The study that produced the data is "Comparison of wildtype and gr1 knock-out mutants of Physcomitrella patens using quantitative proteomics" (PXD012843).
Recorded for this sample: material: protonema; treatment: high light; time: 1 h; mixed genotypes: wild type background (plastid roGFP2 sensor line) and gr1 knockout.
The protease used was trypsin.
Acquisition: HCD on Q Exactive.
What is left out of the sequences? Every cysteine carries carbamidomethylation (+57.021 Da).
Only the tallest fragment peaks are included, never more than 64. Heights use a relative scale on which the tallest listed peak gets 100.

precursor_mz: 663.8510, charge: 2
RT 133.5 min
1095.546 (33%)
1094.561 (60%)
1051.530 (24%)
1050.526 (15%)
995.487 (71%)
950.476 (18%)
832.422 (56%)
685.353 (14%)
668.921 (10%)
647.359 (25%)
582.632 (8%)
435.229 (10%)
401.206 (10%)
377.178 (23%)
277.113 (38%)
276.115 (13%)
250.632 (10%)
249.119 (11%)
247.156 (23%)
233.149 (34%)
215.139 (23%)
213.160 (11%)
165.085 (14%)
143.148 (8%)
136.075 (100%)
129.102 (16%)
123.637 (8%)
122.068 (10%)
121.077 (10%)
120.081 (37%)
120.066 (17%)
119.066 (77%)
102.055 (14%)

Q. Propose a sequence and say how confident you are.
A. KAQVEEFYVIT
Confidence: 99%

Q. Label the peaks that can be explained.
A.
- y1-H2O, 102.055
- y1, 120.066
- imm. F, 120.081
- imm. Y, 136.075
- internal VI, 213.160
- y2-H2O, 215.139
- y2, 233.149
- b6, 685.353
- b7, 832.422
- b8, 995.487
- b9, 1094.561

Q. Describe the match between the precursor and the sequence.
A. The calculated m/z is 663.8506, so the error is +0.5 ppm.

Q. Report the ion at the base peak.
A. Assignment for m/z 136.075: imm. Y, i.e. the immonium ion of tyrosine.

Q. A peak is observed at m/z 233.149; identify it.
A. The peak at m/z 233.149 is y2: the last 2 residues (IT), charge 1+.

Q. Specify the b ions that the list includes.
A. b6, b7, b8 and b9.